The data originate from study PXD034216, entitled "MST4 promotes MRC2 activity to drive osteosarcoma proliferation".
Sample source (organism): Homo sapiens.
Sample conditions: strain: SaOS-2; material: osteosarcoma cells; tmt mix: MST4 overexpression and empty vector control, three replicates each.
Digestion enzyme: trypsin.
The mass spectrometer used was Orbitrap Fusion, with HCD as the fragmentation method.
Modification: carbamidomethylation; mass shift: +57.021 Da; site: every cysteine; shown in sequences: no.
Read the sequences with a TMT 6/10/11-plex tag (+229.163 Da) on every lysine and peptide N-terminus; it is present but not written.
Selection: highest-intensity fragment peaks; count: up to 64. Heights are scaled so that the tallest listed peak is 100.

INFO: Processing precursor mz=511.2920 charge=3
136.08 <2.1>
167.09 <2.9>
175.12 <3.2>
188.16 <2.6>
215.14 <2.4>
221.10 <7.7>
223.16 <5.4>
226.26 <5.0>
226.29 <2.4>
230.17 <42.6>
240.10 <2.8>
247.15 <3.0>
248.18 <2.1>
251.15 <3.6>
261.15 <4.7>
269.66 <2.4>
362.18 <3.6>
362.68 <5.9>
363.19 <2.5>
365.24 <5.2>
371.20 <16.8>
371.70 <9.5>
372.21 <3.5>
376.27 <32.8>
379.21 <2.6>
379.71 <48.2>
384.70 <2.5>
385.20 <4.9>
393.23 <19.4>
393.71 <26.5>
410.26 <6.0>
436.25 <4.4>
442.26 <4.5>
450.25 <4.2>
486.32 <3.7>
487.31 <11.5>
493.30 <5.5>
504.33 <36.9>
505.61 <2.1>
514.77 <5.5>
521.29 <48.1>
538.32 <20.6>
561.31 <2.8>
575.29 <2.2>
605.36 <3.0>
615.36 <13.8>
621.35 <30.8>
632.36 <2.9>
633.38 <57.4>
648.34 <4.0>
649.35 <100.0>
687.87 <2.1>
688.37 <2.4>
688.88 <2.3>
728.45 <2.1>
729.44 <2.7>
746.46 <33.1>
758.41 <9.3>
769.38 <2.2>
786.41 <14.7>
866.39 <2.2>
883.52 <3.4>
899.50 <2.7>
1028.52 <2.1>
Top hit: YQQHLEQK (confident)
PTMs: only the fixed ones | Chemical formula: C63[13C]8H112N16[15N]2O19 | Error: -1.2 ppm | Backbone bonds with an ion: 7 of 7 | Protein: WD repeat-containing protein 47 (WDR47, O94967) | Organism: Homo sapiens | Neutral mass: 1530.854 Da | Order taken from the database: none
Marked peaks:
* 136.08 = immonium Y
* 223.16 = int(HL-CO)
* 230.17 = tag ion
* 251.15 = int(HL)
* 365.24 = a1
* 376.27 = y1
* 379.21 = int(QHL)
* 384.70 = b4-H2O++
* 385.20 = b4-NH3++
* 393.23 = b1
* 393.71 = b4++
* 442.26 = y5++
* 450.25 = b5++
* 486.32 = y2-H2O
* 487.31 = y2-NH3
* 493.30 = a2
* 504.33 = y2
* 505.61 = parent-NH3+++
* 514.77 = b6++
* 521.29 = b2
* 561.31 = y7-H2O++
* 615.36 = y3-H2O
* 621.35 = a3
* 633.38 = y3
* 649.35 = b3
* 728.45 = y4-H2O
* 729.44 = y4-NH3
* 746.46 = y4
* 758.41 = a4
* 769.38 = b4-NH3
* 786.41 = b4
* 883.52 = y5
* 899.50 = b5